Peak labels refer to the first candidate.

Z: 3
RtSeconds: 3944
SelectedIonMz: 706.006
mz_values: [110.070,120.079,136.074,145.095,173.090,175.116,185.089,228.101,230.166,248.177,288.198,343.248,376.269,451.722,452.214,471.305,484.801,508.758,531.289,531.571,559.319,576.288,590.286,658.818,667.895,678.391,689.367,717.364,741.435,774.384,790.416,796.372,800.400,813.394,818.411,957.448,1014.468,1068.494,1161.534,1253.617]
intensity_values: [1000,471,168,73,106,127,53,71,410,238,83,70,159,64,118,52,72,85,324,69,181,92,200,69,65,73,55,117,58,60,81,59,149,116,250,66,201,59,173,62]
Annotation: y1 +R = 175.116; y2 +L = 288.198; y7 = 813.394; y9 +GS = 957.448; y10 +G = 1014.468; y11 +F = 1161.534; b3 +(+229.16)-SVD = 531.289; b4 +W = 717.364; b5 +T = 818.411; y7-17 = 796.372; b5-18 = 800.400; a4 = 689.367; a5 = 790.416; int. SP = 185.089; Imm-H = 110.070; Imm-F = 120.079; whole tag = 230.166
Assignment: (+229.16)-SVDWTHFGGSPPSDELR
Certainty: 99%
Cleavages seen: 9 of 16
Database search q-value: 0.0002
Protein match: Hamartin (Tsc1, Q9EP53)
Location: 670-686

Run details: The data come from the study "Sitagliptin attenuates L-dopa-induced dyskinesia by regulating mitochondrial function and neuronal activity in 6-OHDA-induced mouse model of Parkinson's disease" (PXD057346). Source species: Mus musculus. Sample details: run type: fraction series; material: striatum; mixed conditions: vehicle + L-dopa and sitagliptin + L-dopa; fraction: fraction 07. Protein digestion was performed with trypsin. The peptide ions were fragmented by HCD; the mass spectrometer was Orbitrap Exploris 240.